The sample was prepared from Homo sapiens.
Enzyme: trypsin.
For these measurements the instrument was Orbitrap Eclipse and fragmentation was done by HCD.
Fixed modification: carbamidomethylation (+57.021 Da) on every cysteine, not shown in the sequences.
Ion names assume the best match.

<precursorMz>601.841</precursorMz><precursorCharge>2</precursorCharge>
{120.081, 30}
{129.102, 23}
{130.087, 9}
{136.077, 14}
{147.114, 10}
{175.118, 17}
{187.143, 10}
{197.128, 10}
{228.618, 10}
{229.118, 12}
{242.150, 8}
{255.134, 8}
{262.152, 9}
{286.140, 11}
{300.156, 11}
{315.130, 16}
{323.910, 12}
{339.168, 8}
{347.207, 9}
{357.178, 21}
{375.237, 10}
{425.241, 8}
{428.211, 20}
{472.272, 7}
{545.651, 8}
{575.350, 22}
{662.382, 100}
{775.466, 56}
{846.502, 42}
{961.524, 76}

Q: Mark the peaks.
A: 175.118 -> y1 +R; 262.152 -> y2 +S; 375.237 -> y3 +I; 575.350 -> y5 +SI; 662.382 -> y6 +S; 775.466 -> y7 +L; 846.502 -> y8 +A; 961.524 -> y9 +D; 242.150 -> b3 +AGL; 357.178 -> b4 +D; 428.211 -> b5 +A; 339.168 -> b4-18; 229.118 -> int LD; 286.140 -> int GLD; 300.156 -> int LDA

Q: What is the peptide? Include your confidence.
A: AGLDALSSIISR
Confidence: 99%

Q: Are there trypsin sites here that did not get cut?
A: None.

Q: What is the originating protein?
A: Syntaxin-8 (STX8, Q9UNK0), residues 153 to 164.

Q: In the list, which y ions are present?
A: y1, y2, y3, y5, y6, y7, y8 and y9.